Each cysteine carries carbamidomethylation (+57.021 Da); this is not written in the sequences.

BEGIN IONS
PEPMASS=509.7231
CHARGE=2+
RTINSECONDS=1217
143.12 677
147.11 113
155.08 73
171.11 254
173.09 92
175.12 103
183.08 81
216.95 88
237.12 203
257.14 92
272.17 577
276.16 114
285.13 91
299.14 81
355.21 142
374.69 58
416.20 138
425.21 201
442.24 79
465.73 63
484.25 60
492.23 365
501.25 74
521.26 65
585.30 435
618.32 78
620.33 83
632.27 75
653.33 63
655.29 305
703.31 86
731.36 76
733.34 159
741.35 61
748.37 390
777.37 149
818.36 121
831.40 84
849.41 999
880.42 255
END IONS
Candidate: EAYYSEEK
Estimated confidence: 0.99
Mods: none
Calculated monoisotopic mass: 1017.4291 Da
Mass error: +2.5 ppm
Backbone bonds with an ion: 5 of 7
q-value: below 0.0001
Source protein: Microtubule associated protein 1B (MAP1B, A0A3Q1MTY6)
Residues: 1216-1223
Species: Bos taurus
Order not fixed by the main ion series: E1-A2, S5-E6
Peak identities:
mz,ion
147.11,y1
276.16,y2
492.23,y4
655.29,y5
818.36,y6
183.08,b2-H2O
173.09,a2

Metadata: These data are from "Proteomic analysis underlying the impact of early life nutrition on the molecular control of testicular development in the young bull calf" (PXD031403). Material from Bos taurus was analysed. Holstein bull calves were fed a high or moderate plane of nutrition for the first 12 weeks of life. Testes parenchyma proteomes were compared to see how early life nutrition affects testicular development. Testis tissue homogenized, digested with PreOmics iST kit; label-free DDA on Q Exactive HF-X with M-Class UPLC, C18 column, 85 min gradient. Recorded for this sample: material: testes parenchyma. The digesting enzyme was trypsin. Precursors were fragmented using HCD.